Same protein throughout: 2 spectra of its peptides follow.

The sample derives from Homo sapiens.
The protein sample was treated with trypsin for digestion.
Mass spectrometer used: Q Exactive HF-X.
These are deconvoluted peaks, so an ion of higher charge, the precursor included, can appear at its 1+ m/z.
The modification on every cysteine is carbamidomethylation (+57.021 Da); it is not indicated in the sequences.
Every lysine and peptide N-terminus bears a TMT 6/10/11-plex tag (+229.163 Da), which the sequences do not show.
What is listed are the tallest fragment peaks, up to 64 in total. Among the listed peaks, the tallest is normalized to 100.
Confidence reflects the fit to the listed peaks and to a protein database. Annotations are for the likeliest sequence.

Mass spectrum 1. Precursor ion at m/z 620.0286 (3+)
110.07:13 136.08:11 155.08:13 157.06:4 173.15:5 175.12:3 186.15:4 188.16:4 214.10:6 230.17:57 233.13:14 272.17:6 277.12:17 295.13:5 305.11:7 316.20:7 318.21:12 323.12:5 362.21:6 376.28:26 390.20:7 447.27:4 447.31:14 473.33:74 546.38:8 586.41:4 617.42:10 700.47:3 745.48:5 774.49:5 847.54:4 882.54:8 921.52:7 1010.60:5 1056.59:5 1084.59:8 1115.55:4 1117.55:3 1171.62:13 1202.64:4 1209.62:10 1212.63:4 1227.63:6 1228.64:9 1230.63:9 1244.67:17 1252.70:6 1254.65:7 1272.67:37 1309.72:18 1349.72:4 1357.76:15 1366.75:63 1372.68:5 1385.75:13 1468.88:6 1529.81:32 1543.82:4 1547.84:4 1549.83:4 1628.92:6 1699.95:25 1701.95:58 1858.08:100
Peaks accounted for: y1 +K 376.28; y2 +P 473.33; y3 +I 586.41; y5 +ST 774.49; y9 1468.88; b1 +C 390.20; b4 +SSK 921.52; b5 +Y 1084.59; b6 +S 1171.62; b7 +T 1272.67; b8 +I 1385.75; b7-H2O 1254.65; a1 362.21; a5 1056.59; a7 1244.67; a8 1357.76; precursor 1858.08; imm(Y) 136.08; tag ion 230.17
Peptide: CSSKYSTIPK (firm)

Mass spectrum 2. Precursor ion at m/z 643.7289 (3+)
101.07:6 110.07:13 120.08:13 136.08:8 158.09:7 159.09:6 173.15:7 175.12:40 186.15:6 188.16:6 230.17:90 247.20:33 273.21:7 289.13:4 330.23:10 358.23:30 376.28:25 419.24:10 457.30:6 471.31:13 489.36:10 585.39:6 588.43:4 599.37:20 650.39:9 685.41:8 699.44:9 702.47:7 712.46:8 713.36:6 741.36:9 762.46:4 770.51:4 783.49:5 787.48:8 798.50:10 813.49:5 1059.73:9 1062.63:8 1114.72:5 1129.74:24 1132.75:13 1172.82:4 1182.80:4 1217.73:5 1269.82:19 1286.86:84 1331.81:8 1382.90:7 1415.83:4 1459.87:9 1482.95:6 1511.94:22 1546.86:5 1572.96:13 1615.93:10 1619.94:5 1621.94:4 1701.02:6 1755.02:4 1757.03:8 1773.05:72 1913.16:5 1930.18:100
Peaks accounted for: y1 +R 175.12; y3 +IM 419.24; y8 1217.73; b1 +Q 358.23; b2 +I 471.31; b3 +Q 599.37; b4 +L 712.46; b5 +A 783.49; y1-NH3 158.09; y2-NH3 289.13; a1 330.23; imm(Q) 101.07; tag ion 230.17
Peptide: QIQLAQKLEIMR (firm)

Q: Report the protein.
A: Hepatocyte growth factor-regulated tyrosine kinase substrate (HGS, O14964).

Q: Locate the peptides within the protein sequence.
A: CSSKYSTIPK (193-202), QIQLAQKLEIMR (507-518).

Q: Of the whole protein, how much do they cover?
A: Out of 777 residues, 22; that is 3%.